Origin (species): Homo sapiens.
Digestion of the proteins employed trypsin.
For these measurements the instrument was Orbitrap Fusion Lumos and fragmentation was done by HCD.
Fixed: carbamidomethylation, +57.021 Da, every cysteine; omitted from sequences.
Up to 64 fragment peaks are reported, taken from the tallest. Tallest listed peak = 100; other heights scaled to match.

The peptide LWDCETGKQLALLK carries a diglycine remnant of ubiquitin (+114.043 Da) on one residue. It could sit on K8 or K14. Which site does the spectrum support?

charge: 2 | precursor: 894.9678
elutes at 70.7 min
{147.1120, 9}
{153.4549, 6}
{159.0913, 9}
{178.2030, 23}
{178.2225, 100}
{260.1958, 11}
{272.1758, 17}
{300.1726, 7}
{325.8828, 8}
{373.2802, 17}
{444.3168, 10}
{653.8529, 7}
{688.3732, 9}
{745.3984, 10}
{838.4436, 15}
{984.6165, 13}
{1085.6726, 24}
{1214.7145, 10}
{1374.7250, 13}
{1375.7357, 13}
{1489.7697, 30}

The modified residue is K8: LWDCETGK(gg)QLALLK. A modification at K8 accounts for y2 at 260.1958, y3 at 373.2802 and y4 at 444.3168, whereas one at K14 does not.

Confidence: 0.99
Ions assigned: y1 = 147.1120, y2 = 260.1958, y3 = 373.2802, y4 = 444.3168, y8 = 984.6165, y9 = 1085.6726, y10 = 1214.7145, y11 = 1374.7250, y12 = 1489.7697, y12^2+ = 745.3984, y13^2+ = 838.4436, b2 = 300.1726, a2 = 272.1758, imm(W) = 159.0913, y11 M+1 = 1375.7357